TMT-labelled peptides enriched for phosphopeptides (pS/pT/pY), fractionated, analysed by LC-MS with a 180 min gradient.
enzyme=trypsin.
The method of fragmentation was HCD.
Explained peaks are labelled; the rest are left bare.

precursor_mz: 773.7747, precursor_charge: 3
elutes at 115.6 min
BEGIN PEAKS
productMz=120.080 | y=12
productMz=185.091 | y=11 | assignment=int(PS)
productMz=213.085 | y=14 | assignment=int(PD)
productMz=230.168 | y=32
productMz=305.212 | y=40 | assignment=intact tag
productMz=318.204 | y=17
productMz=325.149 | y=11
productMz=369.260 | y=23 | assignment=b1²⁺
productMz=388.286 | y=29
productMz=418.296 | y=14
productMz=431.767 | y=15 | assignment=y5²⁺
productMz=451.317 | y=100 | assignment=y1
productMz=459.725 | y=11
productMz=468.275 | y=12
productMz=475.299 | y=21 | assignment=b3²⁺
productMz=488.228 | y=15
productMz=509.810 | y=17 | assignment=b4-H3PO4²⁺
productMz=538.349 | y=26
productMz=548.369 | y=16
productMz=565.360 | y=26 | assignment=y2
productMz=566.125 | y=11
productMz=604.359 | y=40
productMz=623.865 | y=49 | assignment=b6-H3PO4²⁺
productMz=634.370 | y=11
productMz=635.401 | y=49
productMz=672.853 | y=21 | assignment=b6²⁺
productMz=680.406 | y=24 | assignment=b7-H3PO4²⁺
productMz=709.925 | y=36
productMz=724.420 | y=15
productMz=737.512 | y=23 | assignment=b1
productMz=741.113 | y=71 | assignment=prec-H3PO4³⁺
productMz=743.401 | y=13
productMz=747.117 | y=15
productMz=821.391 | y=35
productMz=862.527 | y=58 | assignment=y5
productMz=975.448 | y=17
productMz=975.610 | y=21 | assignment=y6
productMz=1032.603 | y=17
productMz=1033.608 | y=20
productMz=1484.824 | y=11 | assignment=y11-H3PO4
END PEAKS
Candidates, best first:
  [TMTpro]-K[TMTpro]PDS[Phospho]LDLPSLNK[TMTpro], probability 99%
PTMs: a TMTpro tag on the N-terminus, a TMTpro tag on K1, phosphorylation on S4 and a TMTpro tag on K12 | Elemental formula: C82[13C]21H175N18[15N]6O32P | Error: -2.0 ppm | Explained intensity: 54% | Cleavages seen: 6 of 11 | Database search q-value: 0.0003